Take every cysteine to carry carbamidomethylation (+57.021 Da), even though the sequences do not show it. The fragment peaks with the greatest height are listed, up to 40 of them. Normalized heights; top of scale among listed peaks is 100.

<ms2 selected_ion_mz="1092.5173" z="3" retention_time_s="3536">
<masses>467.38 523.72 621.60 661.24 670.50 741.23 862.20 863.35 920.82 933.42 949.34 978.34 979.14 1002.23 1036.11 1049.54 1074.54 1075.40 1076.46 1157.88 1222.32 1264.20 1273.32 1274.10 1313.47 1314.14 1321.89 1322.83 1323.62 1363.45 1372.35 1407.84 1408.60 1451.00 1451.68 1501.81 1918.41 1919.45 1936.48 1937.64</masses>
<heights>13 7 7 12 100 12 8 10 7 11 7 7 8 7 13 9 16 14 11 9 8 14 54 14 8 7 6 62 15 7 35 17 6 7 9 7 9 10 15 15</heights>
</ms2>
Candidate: GSETSAVVTEEDDDDEDAAPPVIAPR(+6)PDHTK(+6)
How sure: 0.99
Not ruled out: nothing close
Theoretical neutral mass: 3274.5152 Da; Share of listed intensity explained: 64%; Cleavages seen: 16 of 30; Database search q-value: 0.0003; Organism: Mus musculus; Order taken from the database: G1-E3, E11-D12, E16-D17, P20-V22, A24-K31
Peaks accounted for:
y8²⁺: 467.38
y9²⁺: 523.72
y12²⁺: 670.50
y14²⁺: 741.23
y16²⁺: 863.35
y17²⁺: 920.82
y18²⁺: 978.34
y19²⁺: 1036.11
y21²⁺: 1157.88
y22²⁺: 1222.32
y23-H2O²⁺: 1264.20
y23²⁺: 1273.32
y12-H2O: 1321.89
y24²⁺: 1322.83
y25²⁺: 1372.35
y26²⁺: 1407.84
y27²⁺: 1451.68
y28²⁺: 1501.81

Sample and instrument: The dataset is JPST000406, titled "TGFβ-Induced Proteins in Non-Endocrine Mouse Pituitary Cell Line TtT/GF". The biological material was derived from Mus musculus. Sample conditions: strain: TtT/GF; material: cultured cells; silac mix: vehicle (light) and SB431542 TGFβ receptor I inhibitor (heavy); fraction: fraction 18. Digest: trypsin. Data were collected on LTQ Orbitrap. Fragment m/z values are accurate only to about 0.5.